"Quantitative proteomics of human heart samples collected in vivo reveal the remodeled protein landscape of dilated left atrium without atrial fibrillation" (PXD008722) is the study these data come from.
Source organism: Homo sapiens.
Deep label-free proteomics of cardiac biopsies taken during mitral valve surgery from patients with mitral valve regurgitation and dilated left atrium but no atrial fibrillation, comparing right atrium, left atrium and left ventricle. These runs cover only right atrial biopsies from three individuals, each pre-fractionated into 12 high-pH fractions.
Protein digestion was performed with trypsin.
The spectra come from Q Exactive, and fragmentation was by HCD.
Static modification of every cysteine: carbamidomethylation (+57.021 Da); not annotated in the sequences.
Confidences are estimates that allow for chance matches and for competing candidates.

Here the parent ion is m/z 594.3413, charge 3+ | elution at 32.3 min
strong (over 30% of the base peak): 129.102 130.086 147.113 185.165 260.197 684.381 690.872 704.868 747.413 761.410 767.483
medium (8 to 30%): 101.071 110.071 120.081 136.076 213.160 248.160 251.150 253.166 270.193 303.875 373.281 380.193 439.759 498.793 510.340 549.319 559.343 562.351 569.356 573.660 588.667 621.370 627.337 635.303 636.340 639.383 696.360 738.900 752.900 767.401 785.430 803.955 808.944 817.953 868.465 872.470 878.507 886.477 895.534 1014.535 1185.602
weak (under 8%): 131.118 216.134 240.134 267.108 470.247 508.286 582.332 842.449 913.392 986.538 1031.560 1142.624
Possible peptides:
* LRIWDTTQKEHLLK | 99%
Elemental formula: C81H133N23O22; Theoretical neutral mass: 1779.9996 Da; Precursor error: +1.4 ppm; Matched intensity: 78%; Taxon: Homo sapiens; Measured neutral mass: 1780.002 Da; Residues the ladder does not order: L1-R2, I3-W4
Peak annotations:
- 101.071: Q immonium
- 110.071: H immonium
- 129.102: y1-H2O
- 130.086: y1-NH3
- 147.113: y1
- 251.150: internal HL
- 253.166: b2-NH3
- 260.197: y2
- 267.108: internal EH
- 270.193: b2
- 373.281: y3
- 380.193: internal EHL
- 439.759: y7-NH3²⁺
- 498.793: y8²⁺
- 508.286: internal KEHL
- 510.340: y4
- 549.319: y9²⁺
- 569.356: b4
- 588.667: precursor-NH3³⁺
- 621.370: y5-H2O
- 627.337: b10-H2O²⁺
- 636.340: b10²⁺
- 639.383: y5
- 684.381: b5
- 690.872: y11-H2O²⁺
- 696.360: b11-NH3²⁺
- 704.868: b11²⁺
- 747.413: y12-H2O²⁺
- 752.900: b12-NH3²⁺
- 761.410: b12²⁺
- 767.483: y6
- 785.430: b6
- 808.944: b13-H2O²⁺
- 817.953: b13²⁺
- 868.465: b7-H2O
- 878.507: y7-NH3
- 886.477: b7
- 895.534: y7
- 986.538: a8
- 1014.535: b8
- 1142.624: b9